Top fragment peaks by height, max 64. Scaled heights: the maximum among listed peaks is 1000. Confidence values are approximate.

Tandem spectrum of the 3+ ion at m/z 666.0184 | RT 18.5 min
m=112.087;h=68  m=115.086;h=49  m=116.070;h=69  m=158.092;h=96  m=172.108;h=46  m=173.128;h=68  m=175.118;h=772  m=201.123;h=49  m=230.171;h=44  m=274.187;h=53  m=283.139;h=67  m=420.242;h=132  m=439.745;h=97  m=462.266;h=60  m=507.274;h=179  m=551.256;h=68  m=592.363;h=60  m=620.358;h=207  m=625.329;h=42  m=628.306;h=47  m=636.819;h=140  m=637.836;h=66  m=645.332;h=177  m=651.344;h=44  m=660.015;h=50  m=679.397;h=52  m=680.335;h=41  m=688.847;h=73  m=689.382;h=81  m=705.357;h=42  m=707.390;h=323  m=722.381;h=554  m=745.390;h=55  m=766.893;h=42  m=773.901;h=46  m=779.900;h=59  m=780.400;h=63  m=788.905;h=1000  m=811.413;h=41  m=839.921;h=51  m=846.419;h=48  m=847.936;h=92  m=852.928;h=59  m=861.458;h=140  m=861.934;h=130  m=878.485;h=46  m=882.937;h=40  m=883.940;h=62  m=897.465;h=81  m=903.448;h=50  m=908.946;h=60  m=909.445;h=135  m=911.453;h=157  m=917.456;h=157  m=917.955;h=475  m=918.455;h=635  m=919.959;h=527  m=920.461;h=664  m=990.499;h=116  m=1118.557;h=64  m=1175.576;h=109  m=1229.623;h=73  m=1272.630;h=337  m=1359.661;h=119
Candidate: [+304.2071]-DSLSPGQERPYSTVR
Match probability: 99%
Other candidates: none
Mods: a TMTpro tag on the N-terminus; Elemental formula: C79[13C]7H139N23[15N]2O29; Matched intensity: 61%; Bonds covered: 12 of 14; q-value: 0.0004; Residues the ladder does not order: P5-G6, Q7-E8
Fragment ions:
ion	m/z
y1	175.12
y2	274.19
y4	462.27
y5	625.33
y6	722.38
y7	878.49
y7++	439.75
y11++	645.33
y12++	688.85
y13++	745.39
y14++	788.91
b1	420.24
b2	507.27
b3	620.36
b4	707.39
b6	861.46
b8	1118.56
b9++	637.84
b12++	811.41
b13++	861.93
y1-NH3	158.09
y6-NH3	705.36
y8-NH3	990.50
y10-NH3	1175.58
y11-NH3	1272.63
y11-NH3++	636.82
y12-NH3	1359.66
y12-NH3++	680.34
y14-H2O++	779.90
y14-NH3++	780.40
b4-H2O	689.38
b13-H2O++	852.93
a3	592.36
a4	679.40
parent-H2O+++	660.02
SL-CO internal	173.13
SL internal	201.12
PGQ internal	283.14
imm(R-NH3)	112.09

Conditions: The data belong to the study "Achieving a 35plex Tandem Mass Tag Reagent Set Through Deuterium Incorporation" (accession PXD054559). In terms of species, the sample is from Homo sapiens. Sample details: material: cells. Enzyme used for proteolysis: trypsin. Fragmented by HCD.